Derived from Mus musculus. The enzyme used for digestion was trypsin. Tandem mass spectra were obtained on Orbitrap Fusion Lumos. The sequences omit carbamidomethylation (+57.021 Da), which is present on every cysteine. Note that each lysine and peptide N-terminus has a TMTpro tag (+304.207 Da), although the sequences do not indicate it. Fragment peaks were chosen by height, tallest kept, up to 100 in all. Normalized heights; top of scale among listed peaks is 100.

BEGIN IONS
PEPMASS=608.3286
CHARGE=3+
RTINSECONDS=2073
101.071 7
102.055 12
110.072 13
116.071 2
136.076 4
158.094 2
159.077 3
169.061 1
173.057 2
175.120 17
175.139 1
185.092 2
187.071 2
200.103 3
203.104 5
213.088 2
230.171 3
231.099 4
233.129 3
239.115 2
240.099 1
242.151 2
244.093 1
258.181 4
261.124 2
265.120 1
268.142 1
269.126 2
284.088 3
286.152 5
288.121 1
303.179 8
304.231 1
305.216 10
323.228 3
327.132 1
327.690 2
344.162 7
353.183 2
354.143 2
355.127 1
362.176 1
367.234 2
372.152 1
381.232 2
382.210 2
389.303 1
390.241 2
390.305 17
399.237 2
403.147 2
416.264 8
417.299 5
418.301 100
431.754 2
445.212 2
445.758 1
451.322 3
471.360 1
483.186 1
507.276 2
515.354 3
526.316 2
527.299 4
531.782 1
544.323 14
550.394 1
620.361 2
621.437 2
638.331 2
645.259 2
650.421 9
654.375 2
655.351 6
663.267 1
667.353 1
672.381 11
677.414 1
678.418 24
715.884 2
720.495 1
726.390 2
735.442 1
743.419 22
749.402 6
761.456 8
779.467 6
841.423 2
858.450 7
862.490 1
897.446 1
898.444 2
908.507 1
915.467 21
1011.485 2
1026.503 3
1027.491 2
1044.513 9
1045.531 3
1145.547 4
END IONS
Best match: LPYTEGDAQQLQR (confidence 0.99)
Monoisotopic mass: 1821.9546 Da
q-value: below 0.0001
From protein: Rap1 GTPase-activating protein 1 (Rap1gap, A2ALS5)
Neutral mass: 1821.964 Da
Fragment matches: 101.071 Q immonium, 102.055 E immonium, 136.076 Y immonium, 158.094 y1-NH3, 159.077 int EG-CO, 169.061 int EG-H2O, 173.057 int GD, 175.120 y1, 187.071 int EG, 200.103 int AQ, 203.104 int TE-CO, 213.088 int TE-H2O, 231.099 int TE, 233.129 int PY-CO, 242.151 int QL, 244.093 int GDA, 261.124 int PY, 265.120 int YT, 286.152 y2-NH3, 288.121 int TEG, 303.179 y2, 305.216 whole tag, 344.162 int PYT-H2O, 362.176 int PYT, 372.152 int GDAQ, 390.305 a1, 399.237 y3-NH3, 403.147 int TEGD, 416.264 y3, 418.301 b1, 515.354 b2, 526.316 y4-H2O, 527.299 y4-NH3, 544.323 y4, 650.421 a3, 655.351 y5-NH3, 663.267 int PYTEGD, 672.381 y5, 678.418 b3, 726.390 y6-NH3, 743.419 y6, 761.456 b4-H2O, 779.467 b4, 841.423 y7-NH3, 858.450 y7, 898.444 y8-NH3, 908.507 b5, 915.467 y8, 1026.503 y9-H2O, 1027.491 y9-NH3, 1044.513 y9